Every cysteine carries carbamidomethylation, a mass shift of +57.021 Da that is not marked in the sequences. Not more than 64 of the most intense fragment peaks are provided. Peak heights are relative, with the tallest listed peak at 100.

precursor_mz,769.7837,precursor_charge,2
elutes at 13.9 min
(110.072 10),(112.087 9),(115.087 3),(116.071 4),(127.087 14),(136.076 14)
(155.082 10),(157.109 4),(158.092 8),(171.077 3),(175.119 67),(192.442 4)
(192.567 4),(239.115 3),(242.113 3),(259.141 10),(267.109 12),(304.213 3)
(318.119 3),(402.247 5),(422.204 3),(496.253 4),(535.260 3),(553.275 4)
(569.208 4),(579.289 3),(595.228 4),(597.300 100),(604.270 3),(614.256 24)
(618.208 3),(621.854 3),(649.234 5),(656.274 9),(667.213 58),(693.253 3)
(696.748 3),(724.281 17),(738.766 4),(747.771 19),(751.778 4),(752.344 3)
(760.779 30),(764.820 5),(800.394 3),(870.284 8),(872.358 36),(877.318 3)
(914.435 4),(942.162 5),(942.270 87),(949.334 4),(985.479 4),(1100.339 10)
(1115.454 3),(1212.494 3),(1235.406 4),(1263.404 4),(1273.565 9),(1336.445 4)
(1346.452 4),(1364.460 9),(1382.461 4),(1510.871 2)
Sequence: GPSCQDCDTGYTR with a sodium ion in place of a proton (+21.982 Da); the site is not settled
Confidence in the match: 90%
Protein: Basement membrane-specific heparan sulfate proteoglycan core protein (HSPG2, P98160)
Protein positions: 1134-1146
Observed mass: 1537.553 Da
Labelled peaks:
(110.072 10) "?",(112.087 9) "R-NH3 immonium",(115.087 3) "?",(116.071 4) "?",(127.087 14) "a2",(136.076 14) "Y immonium"
(155.082 10) "b2",(157.109 4) "y1-H2O",(158.092 8) "y1-NH3",(171.077 3) "?",(175.119 67) "y1",(192.442 4) "?"
(192.567 4) "?",(239.115 3) "?",(242.113 3) "b3",(259.141 10) "y2-NH3",(267.109 12) "?",(304.213 3) "?"
(318.119 3) "?",(402.247 5) "?",(422.204 3) "y3-NH3",(496.253 4) "y4",(535.260 3) "?",(553.275 4) "?"
(569.208 4) "?",(579.289 3) "y5-H2O",(595.228 4) "?",(597.300 100) "y5",(604.270 3) "?",(614.256 24) "?"
(618.208 3) "?",(621.854 3) "?",(649.234 5) "y10^2+",(656.274 9) "?",(667.213 58) "b6",(693.253 3) "?"
(696.748 3) "?",(724.281 17) "?",(738.766 4) "?",(747.771 19) "?",(751.778 4) "?",(752.344 3) "?"
(760.779 30) "precursor-H2O^2+",(764.820 5) "?",(800.394 3) "?",(870.284 8) "?",(872.358 36) "y7",(877.318 3) "?"
(914.435 4) "?",(942.162 5) "?",(942.270 87) "b8",(949.334 4) "?",(985.479 4) "?",(1100.339 10) "b10"
(1115.454 3) "?",(1212.494 3) "?",(1235.406 4) "a11",(1263.404 4) "b11",(1273.565 9) "?",(1336.445 4) "?"
(1346.452 4) "b12-H2O",(1364.460 9) "b12",(1382.461 4) "?",(1510.871 2) "?"

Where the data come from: Sample origin: Homo sapiens. Brain microvessel protein solubilised with sodium deoxycholate, FASP digestion with Lys-C and trypsin, C18 desalting; 180 min reversed-phase gradient on UltiMate 3000 nanoLC coupled to Q Exactive HF, positive mode data-dependent acquisition. Conditions of this sample: material: brain microvessels; extract: tryptic peptides (FASP). Proteolysis: trypsin. Spectra were recorded on Q Exactive HF using HCD fragmentation.